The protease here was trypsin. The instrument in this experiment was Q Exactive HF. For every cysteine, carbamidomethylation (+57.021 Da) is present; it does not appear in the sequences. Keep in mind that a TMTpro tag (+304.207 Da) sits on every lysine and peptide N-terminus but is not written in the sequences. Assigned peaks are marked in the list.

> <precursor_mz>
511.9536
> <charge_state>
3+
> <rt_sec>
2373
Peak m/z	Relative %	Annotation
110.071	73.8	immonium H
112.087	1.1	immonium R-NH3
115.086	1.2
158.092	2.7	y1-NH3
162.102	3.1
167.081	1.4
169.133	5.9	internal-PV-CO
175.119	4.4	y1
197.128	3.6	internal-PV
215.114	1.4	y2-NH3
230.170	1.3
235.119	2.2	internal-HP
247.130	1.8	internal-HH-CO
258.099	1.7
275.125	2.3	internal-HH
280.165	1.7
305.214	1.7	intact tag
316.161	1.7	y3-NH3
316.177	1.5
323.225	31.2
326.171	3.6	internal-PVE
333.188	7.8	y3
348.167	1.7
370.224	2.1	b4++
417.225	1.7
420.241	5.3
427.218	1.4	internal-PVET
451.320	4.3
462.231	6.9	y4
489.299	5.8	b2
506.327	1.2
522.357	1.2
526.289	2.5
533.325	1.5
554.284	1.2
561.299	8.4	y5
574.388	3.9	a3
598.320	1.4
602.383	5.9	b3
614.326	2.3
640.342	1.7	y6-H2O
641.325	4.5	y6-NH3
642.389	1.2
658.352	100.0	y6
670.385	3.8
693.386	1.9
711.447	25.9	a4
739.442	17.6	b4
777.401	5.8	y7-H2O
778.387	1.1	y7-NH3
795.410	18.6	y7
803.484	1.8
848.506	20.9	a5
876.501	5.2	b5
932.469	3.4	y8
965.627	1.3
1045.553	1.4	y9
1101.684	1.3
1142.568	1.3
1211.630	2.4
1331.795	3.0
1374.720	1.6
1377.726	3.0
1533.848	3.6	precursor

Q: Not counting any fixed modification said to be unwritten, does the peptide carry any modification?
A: No reportable modification.

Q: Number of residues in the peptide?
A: Its length is 11 residues.

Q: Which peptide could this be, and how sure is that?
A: PSLHHPVETGR (0.99)

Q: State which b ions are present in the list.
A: b2, b3, b4 and b5.